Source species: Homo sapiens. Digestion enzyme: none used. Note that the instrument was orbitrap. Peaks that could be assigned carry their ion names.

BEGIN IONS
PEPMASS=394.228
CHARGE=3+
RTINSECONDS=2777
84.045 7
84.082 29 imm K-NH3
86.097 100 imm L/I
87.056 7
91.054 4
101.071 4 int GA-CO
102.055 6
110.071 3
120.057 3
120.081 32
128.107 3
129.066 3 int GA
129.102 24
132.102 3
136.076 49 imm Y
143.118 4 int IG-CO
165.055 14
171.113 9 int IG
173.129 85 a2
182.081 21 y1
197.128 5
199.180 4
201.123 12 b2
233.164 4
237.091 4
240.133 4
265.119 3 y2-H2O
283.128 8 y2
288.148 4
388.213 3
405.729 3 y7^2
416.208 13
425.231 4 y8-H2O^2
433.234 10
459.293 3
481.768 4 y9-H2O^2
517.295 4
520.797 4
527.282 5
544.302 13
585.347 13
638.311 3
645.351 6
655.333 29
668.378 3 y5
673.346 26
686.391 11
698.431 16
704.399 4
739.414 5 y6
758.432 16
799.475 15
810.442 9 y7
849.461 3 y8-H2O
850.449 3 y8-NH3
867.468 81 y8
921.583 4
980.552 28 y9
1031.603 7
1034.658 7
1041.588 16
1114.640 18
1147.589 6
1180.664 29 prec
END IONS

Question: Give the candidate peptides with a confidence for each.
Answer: SLIGAARTKTY
ID confidence: almost certain

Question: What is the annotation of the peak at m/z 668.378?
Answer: The ion at m/z 668.378 is y5, corresponding to the last 5 residues (RTKTY), charge 1+.

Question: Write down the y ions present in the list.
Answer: y1, y2, y5, y6, y7, y8 and y9.

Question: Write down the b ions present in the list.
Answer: b2.

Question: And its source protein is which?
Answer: PRELI domain containing protein 3B (PRELID3B, Q9Y3B1), residues 67 to 77.